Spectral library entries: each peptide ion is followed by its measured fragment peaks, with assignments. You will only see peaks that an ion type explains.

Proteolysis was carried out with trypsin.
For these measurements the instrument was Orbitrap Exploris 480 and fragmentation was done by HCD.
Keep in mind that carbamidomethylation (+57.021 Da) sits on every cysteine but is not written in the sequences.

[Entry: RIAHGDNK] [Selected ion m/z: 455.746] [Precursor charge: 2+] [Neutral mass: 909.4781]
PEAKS
	129.103:79 = y1-H2O
	130.087:22 = y1-NH3
	147.114:35 = y1
	239.650:22 = b4++
	242.199:7 = a2
	244.131:19 = y2-NH3
	253.167:5 = b2-NH3
	261.158:55 = y2
	268.161:12 = b5++
	270.194:6 = b2
	313.237:8 = a3
	325.674:49 = b6++
	341.232:26 = b3
	374.184:5 = b7-NH3++
	382.696:16 = b7++
	416.180:6 = y4-NH3
	433.207:12 = y4
	446.744:13 = precursor-H2O++
	447.236:25 = precursor-NH3++
	450.297:15 = a4
	478.291:39 = b4
	518.288:6 = b5-NH3
	535.314:8 = b5
	633.317:14 = b6-NH3
	650.342:100 = b6
	764.385:27 = b7
//
Confidence in the match: high